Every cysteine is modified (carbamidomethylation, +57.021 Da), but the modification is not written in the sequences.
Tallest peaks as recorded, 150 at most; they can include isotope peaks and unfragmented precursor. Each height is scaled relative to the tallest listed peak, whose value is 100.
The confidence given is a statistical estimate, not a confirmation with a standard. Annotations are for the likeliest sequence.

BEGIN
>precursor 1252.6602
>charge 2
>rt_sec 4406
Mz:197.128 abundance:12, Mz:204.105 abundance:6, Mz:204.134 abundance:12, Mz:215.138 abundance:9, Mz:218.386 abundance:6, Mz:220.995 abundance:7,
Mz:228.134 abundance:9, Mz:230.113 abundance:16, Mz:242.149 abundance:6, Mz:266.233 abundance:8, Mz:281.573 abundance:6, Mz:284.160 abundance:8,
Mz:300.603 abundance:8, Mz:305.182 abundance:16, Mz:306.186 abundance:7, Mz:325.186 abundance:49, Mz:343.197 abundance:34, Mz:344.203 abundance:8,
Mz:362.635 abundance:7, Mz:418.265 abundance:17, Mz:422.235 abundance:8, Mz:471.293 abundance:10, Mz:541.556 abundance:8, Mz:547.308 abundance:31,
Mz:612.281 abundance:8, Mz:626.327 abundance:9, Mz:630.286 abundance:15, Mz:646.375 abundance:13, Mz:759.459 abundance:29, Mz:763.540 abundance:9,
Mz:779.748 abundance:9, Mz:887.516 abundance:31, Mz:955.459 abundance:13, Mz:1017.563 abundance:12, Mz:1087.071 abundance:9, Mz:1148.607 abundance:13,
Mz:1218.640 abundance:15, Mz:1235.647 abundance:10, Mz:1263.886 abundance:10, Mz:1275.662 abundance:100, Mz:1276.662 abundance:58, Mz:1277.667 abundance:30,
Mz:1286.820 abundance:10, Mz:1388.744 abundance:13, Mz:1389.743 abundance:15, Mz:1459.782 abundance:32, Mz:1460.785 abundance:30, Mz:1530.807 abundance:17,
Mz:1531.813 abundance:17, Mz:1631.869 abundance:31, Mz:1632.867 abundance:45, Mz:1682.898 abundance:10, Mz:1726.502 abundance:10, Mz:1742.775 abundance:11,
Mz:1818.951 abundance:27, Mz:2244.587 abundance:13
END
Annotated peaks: y2 204.13, y3 305.18, y4 418.27, y5 547.31, y6 646.38, y7 759.46, y9 887.52, y12 1218.64, y13 1275.66, y14 1388.74, y15 1459.78, y16 1530.81, y17 1631.87, b2 215.14, b3 343.20, b2-H2O 197.13, b3-H2O 325.19, int QV 228.13, int TQ 230.11, int AIG 242.15, y3 iso1 306.19, b3 iso1 344.20, y13 iso1 1276.66, y13 iso2 1277.67, y14 iso1 1389.74, y15 iso1 1460.79, y16 iso1 1531.81, y17 iso1 1632.87
Hits:
1) ITQVGSTWTAAIGAMEGALVELTGK, very high
Modifications: none | Chemical formula: C110H182N28O36S | Precursor mass error: +2.6 ppm | Intensity explained: 71% | Cleavages seen: 15 of 24 | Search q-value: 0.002

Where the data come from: The sample: organism: SEM1b microbial consortium (Ruminiclostridium thermocellum, Coprothermobacter proteolyticus, Methanothermobacter thermautotrophicus and others); material: cells from culture; medium: spruce cellulose medium; time: 13 h. Digest: trypsin. Acquired on Q Exactive with HCD.